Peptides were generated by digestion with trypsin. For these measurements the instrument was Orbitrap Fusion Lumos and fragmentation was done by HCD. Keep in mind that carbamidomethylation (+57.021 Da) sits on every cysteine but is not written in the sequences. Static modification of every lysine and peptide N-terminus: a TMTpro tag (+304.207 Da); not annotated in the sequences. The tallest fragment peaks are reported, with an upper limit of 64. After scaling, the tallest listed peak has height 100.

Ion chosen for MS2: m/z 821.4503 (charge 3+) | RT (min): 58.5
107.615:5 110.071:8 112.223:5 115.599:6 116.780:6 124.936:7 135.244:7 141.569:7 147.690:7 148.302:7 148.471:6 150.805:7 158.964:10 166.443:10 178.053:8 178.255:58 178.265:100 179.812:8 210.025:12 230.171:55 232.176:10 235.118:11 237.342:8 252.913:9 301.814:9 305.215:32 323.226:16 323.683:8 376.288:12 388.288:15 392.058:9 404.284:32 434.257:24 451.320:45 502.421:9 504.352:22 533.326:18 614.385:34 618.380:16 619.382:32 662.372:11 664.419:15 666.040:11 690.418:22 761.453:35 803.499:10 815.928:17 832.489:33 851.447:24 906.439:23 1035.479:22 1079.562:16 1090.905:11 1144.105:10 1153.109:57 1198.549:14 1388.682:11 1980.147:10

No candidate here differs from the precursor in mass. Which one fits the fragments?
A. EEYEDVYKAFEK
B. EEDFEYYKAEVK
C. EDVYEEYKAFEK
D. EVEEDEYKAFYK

Answer: D, EVEEDEYKAFYK.

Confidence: 0.99
Peak identities: 305.215 = intact tag, 434.257 = b1, 451.320 = y1, 533.326 = b2, 614.385 = y2, 662.372 = b3, 761.453 = y3, 815.928 = b8^2+, 832.489 = y4, 851.447 = b9^2+, 906.439 = b5, 1035.479 = b6, 1198.549 = b7